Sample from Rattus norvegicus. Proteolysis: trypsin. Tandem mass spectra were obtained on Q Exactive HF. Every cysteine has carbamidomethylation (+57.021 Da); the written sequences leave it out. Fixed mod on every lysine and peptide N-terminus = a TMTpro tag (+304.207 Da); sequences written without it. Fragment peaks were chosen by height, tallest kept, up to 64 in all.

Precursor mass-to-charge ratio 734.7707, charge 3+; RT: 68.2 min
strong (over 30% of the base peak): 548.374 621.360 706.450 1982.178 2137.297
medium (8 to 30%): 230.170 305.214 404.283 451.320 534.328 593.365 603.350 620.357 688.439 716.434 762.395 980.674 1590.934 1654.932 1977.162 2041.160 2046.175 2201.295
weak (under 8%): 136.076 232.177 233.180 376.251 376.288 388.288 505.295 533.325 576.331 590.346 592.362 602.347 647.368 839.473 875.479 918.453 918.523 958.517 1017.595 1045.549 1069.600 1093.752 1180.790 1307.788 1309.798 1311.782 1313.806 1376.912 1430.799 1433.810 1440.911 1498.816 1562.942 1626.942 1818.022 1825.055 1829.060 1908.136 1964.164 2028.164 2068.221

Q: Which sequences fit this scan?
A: AEAADLM(ox)SLKPK - 0.99

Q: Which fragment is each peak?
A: 305.21 cleaved tag; 376.25 b1; 451.32 y1; 505.30 b2; 548.37 y2; 576.33 b3; 647.37 b4; 762.40 b5; 875.48 b6; 958.52 b7-64; 980.67 y3; 1045.55 b8-64; 1093.75 y4; 1180.79 y5; 1376.91 y7-64; 1440.91 y7; 1590.93 b10-64; 1626.94 a10; 1654.93 b10

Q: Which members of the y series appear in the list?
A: y1, y2, y3, y4, y5 and y7.